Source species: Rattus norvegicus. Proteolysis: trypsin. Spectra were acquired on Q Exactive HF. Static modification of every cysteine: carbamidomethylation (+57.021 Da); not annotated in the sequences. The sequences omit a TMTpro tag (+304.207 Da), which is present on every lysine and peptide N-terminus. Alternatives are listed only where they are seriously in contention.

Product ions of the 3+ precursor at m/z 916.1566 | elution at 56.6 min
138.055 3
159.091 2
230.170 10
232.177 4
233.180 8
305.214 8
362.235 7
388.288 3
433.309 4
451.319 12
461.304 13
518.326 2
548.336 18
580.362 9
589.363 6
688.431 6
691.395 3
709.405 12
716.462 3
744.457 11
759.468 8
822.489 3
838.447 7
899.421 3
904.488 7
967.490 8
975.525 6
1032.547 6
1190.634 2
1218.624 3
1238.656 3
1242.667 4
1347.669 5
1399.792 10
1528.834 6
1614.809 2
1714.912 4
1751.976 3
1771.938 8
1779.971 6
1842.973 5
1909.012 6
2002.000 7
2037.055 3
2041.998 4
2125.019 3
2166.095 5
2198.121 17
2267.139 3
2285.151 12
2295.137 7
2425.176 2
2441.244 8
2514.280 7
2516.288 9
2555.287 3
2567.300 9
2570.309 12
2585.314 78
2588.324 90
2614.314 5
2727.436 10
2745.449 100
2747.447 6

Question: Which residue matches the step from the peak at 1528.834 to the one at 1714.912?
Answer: The separation is 186.078, consistent with tryptophan (W) at residue mass 186.079.

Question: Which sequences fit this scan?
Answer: GVSPVCAGWEKEEEEK
Conf.: high

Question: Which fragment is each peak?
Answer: 548.336: b3; 461.304: b2; 709.405: y3; 451.319: y1; 744.457: b5; 1399.792: y6; 580.362: y2; 1771.938: y9; 967.490: y5; 305.214: cleaved tag; 838.447: y4; 362.235: b1; 904.488: b6; 1528.834: y7; 1032.547: b8; 975.525: b7; 1779.971: b11; 1909.012: b12; 1347.669: b10; 1842.973: y10; 1714.912: y8; 433.309: a2; 716.462: a5; 1218.624: b9; 1751.976: a11; 691.395: y3-18; 159.091: immonium W; 1190.634: a9

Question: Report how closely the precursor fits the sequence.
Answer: The calculated m/z is 916.1561, so the error is +0.5 ppm.

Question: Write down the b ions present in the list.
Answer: b1, b2, b3, b5, b6, b7, b8, b9, b10, b11 and b12.

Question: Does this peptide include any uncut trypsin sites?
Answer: 1, located after K11.